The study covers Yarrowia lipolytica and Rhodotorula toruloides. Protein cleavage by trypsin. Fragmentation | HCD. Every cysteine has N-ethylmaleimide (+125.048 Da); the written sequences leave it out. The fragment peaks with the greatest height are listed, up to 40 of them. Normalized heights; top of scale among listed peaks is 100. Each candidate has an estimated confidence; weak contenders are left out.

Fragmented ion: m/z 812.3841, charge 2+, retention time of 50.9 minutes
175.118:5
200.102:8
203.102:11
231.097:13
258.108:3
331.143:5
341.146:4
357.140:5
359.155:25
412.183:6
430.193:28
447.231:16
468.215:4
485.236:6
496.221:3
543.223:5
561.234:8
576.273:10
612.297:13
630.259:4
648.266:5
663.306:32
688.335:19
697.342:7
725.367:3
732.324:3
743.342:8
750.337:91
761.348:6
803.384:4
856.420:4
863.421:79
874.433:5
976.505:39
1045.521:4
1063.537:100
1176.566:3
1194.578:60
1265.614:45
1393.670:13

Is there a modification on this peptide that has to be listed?
No, none.

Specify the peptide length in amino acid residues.
The peptide has 15 residues.

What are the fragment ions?
175.118 is y1; 447.231 is y4; 576.273 is y5; 663.306 is y6; 750.337 is y7; 863.421 is y8; 976.505 is y9; 1063.537 is y10; 1194.578 is y11; 1265.614 is y12; 1393.670 is y13; 697.342 is y13 2+; 231.097 is b2; 359.155 is b3; 430.193 is b4; 561.234 is b5; 648.266 is b6; 761.348 is b7; 874.433 is b8; 732.324 is y7-H2O; 1045.521 is y10-H2O; 1176.566 is y11-H2O; 688.335 is y13-H2O 2+; 341.146 is b3-H2O; 412.183 is b4-H2O; 543.223 is b5-H2O; 630.259 is b6-H2O; 743.342 is b7-H2O; 856.420 is b8-H2O; 203.102 is a2; 803.384 is precursor-H2O 2+; 200.102 is int. QA; 258.108 is int. EQ; 331.143 is int. QAM

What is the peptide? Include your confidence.
TEQAMSLLSSEGNTR 99%